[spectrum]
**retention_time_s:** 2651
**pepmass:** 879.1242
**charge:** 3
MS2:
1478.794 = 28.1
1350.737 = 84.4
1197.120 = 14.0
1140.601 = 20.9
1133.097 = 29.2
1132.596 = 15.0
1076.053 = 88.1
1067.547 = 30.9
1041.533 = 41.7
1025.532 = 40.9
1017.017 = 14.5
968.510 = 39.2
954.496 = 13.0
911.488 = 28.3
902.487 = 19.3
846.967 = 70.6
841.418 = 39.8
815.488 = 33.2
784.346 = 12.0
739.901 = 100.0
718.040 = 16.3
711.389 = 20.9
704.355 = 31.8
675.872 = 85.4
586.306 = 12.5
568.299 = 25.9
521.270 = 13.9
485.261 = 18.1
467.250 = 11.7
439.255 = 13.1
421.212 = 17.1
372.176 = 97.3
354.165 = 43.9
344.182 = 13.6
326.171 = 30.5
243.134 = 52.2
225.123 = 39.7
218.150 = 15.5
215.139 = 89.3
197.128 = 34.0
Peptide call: EIEITNNEK[hydroxyisobutyryl]GAPIVSLHGDAATAAK (90%)
Modified residues: hydroxyisobutyrylation on K9
Calculated monoisotopic mass: 2634.3501 Da
Precursor mass error: +0.3 ppm
Matched intensity: 90%
Bond coverage: 16 of 24
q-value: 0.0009
Precursor neutral mass: 2634.351 Da
Order taken from the database: E1-I2, P12-I13, G18-A23, A24-K25
What each peak is:
m/z 218.150: y2 +AK
m/z 704.355: y8
m/z 841.418: y9 +H
m/z 421.212: y9 2+
m/z 954.496: y10 +L
m/z 1041.533: y11 +S
m/z 521.270: y11 2+
m/z 1140.601: y12 +V
m/z 1350.737: y14 +PI
m/z 675.872: y14 2+
m/z 711.389: y15 2+ +A
m/z 1478.794: y16 +G
m/z 739.901: y16 2+
m/z 846.967: y17 2+ +K[hydroxyisobutyryl]
m/z 911.488: y18 2+ +E
m/z 968.510: y19 2+ +N
m/z 1025.532: y20 2+ +N
m/z 1076.053: y21 2+ +T
m/z 1132.596: y22 2+ +I
m/z 1197.120: y23 2+ +E
m/z 243.134: b2 +EI
m/z 372.176: b3 +E
m/z 485.261: b4 +I
m/z 586.306: b5 +T
m/z 902.487: y18-H2O 2+
m/z 1017.017: y20-NH3 2+
m/z 1067.547: y21-NH3 2+
m/z 225.123: b2-H2O
m/z 354.165: b3-H2O
m/z 467.250: b4-H2O
m/z 568.299: b5-H2O
m/z 215.139: a2
m/z 344.182: a3
m/z 1133.097: y22 2+ isotope

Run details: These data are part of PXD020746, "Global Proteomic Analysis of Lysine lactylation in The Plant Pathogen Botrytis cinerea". Sample details: organism: Botrytis cinerea; strain: B05.10; material: mycelium; genotype: wild type; medium: YEPD; extract: anti-lactyllysine enriched tryptic peptides. Enzymatic digestion was performed using trypsin. Which instrument and fragmentation? Q Exactive HF and HCD.